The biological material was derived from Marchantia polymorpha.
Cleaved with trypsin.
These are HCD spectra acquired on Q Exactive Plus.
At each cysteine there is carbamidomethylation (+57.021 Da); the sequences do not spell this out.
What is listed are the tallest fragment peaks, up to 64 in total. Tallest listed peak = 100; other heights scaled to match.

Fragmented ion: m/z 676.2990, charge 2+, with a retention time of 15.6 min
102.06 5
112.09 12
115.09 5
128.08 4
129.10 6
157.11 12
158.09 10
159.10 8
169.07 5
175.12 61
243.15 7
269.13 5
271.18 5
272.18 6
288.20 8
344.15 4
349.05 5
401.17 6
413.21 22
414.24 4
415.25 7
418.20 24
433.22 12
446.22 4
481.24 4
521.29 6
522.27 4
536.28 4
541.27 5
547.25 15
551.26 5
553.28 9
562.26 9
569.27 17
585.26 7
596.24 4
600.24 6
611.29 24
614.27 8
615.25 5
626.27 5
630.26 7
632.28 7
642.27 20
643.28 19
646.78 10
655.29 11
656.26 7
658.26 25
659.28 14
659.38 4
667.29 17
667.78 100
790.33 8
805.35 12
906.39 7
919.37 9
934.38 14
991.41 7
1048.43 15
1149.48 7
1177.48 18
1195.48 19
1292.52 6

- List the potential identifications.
  1) RFEENEEGGER 0.99

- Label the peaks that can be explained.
  102.06	imm. E
112.09	imm. R-NH3
157.11	y1-H2O
158.09	y1-NH3
175.12	y1
344.15	y3-NH3
401.17	y4-NH3
418.20	y4
433.22	b3
547.25	y5
562.26	b4
659.28	b5-NH3
667.29	precursor-H2O++
667.78	precursor-NH3++
790.33	y7
805.35	b6
906.39	a7
919.37	y8
934.38	b7
991.41	b8
1048.43	b9
1149.48	a10
1177.48	b10
1195.48	y10

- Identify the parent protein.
  HTH La-type RNA-binding domain-containing protein (Mp_1g04820, A0AAF6ALK2), residues 406 to 416; it is shared, with other genes numbering 1.

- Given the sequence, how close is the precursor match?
  Theoretical m/z 676.2973; mass error +2.5 ppm.

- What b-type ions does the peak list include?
  b3, b4, b6, b7, b8, b9 and b10.